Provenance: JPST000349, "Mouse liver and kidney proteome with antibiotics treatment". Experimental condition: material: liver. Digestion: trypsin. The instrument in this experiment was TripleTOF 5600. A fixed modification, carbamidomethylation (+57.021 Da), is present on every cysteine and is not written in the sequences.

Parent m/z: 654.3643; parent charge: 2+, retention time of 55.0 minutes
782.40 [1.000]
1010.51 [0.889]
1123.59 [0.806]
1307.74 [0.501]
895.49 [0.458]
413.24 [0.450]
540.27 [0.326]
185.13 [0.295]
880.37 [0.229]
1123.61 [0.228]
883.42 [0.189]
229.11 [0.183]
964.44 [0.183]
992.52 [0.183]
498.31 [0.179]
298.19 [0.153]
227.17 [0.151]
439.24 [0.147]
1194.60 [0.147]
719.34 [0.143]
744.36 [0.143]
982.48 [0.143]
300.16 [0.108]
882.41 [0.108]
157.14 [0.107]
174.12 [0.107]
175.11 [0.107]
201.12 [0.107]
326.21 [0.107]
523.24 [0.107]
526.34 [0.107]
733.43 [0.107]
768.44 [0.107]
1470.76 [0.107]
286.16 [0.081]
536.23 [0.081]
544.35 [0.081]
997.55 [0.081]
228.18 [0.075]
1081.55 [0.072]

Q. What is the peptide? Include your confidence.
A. LALDIEITTYR
Estimated confidence: high, 99%
Alternatives: -

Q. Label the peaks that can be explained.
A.
- 300.16: internal ALD
- 413.24: b4
- 439.24: y3
- 523.24: y4-NH3
- 540.27: y4
- 768.44: b7
- 782.40: y6
- 895.49: y7
- 992.52: y8-H2O
- 1010.51: y8
- 1123.61: y9